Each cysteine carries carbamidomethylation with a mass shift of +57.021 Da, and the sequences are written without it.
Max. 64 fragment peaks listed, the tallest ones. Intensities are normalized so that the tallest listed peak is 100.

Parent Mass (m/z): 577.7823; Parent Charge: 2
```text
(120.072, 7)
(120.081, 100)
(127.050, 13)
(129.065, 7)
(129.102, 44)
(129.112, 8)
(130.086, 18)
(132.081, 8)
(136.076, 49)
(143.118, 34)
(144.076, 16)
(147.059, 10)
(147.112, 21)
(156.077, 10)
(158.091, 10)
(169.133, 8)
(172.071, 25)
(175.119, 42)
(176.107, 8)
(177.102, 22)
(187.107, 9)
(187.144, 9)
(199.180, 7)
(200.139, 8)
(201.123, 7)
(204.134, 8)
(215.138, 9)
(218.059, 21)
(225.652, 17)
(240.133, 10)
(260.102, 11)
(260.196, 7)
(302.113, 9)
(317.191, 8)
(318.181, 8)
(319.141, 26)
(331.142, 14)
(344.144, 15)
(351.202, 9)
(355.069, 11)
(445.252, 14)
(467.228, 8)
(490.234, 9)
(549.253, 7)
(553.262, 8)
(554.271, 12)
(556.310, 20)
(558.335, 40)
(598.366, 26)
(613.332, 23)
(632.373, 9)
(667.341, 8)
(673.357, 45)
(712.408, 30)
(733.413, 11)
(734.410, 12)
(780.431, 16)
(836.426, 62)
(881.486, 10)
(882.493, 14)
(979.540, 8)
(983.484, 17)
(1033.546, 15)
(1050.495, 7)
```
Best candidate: NGFYDLQAAR, probability 0.99
Mods: none
Formula: C51H75N15O16
Matched intensity: 42%
Bond coverage: 7 of 9
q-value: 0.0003
Neutral mass: 1153.550 Da
Stretches of unproven order: N1-G2
Ion assignments: 120.08 (immonium F), 836.43 (y7), 136.08 (immonium Y), 673.36 (y6), 175.12 (y1), 558.34 (y5), 319.14 (b3), 172.07 (b2), 983.48 (y8), 144.08 (a2), 445.25 (y4), 158.09 (y1-NH3), 302.11 (b3-NH3), 129.11 (immonium R), 317.19 (y3)

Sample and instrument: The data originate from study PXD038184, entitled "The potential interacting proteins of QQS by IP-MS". This one is from Arabidopsis thaliana. Recorded for this sample: material: anthers; time: flower stage 12-15; extract: immunoprecipitate. Enzyme used for proteolysis: trypsin. Instrument: LTQ; fragmentation: HCD.